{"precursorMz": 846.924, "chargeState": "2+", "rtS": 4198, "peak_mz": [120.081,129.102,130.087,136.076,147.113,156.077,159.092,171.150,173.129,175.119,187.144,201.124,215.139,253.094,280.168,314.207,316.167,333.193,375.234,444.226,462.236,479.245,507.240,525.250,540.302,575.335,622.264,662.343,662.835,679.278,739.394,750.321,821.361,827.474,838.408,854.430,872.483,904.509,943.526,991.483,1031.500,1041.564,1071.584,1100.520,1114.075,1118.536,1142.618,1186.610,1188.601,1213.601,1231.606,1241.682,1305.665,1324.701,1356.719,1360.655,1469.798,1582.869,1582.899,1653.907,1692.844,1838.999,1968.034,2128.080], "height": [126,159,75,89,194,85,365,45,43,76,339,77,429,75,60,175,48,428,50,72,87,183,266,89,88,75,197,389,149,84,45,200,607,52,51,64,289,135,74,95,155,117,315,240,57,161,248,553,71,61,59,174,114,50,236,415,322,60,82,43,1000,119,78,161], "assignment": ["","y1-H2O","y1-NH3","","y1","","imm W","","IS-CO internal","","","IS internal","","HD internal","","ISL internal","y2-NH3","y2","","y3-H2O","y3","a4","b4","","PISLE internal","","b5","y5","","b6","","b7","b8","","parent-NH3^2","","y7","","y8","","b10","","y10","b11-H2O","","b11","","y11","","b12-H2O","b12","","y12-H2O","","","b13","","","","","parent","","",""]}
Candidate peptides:
  C(pyrocam)LIHDGAAPISLEWK (prob. 0.70)
Observed mass: 1691.833 Da

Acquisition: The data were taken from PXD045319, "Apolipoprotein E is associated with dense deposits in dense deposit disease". The sample was prepared from Homo sapiens. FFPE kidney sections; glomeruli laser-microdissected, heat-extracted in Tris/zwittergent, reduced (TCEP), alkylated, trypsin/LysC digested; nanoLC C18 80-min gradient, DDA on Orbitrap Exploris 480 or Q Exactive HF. Sample conditions: material: laser-microdissected glomeruli (FFPE kidney biopsy). The proteins were cleaved with trypsin.